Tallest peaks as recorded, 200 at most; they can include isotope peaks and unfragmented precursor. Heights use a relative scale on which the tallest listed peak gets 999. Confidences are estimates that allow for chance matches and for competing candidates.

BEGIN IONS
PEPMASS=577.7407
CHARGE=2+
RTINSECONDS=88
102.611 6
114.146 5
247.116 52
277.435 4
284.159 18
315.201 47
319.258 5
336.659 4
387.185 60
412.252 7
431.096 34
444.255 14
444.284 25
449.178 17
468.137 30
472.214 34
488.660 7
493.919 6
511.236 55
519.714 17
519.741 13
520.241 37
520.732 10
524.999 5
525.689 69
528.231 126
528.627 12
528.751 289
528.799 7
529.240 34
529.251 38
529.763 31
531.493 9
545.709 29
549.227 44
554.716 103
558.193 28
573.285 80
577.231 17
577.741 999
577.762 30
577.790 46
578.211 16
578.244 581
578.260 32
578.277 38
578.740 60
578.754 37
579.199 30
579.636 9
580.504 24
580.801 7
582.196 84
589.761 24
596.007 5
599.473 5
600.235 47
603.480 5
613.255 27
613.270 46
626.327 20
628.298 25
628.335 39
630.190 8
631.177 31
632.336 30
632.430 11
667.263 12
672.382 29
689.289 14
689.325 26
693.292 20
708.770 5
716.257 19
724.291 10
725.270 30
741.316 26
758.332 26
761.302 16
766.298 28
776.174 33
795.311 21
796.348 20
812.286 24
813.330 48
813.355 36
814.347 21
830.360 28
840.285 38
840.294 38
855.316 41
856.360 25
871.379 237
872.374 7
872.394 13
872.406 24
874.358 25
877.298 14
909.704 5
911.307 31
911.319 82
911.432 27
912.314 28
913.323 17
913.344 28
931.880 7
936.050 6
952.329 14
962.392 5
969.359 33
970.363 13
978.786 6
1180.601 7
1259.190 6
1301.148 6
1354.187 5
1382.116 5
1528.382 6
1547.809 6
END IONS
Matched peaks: {"315.201": "y3 +APK", "444.255": "y4 +E", "573.285": "y5 +E", "855.316": "y7 +S[+79.9663]D", "969.359": "y8 +N", "549.227": "y9^2+ +K", "582.196": "b5", "840.285": "b7 +EE", "911.319": "b8 +A", "871.379": "y8-H3PO4", "952.329": "y8-NH3", "613.255": "b6-H3PO4", "813.330": "b8-H3PO4", "812.286": "a7", "528.751": "prec-H3PO4^2+", "577.741": "prec^2+", "529.251": "prec-H3PO4^2+ isotope", "912.314": "b8 isotope", "913.323": "b8 2nd isotope", "970.363": "y8 isotope"}
Rank 1: GKNS[+79.9663]DEEAPK, 99%
Calculated monoisotopic mass: 1153.4652 Da; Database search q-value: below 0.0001; From protein: Inhibitor of growth protein 4 (ING4, Q9UNL4)

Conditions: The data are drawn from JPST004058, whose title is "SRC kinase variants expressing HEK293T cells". Material from Homo sapiens was analysed. Experimental condition: strain: HEK293T; material: cell lysate; extract: TiO2 phosphopeptide enrichment. Enzyme used for proteolysis: trypsin.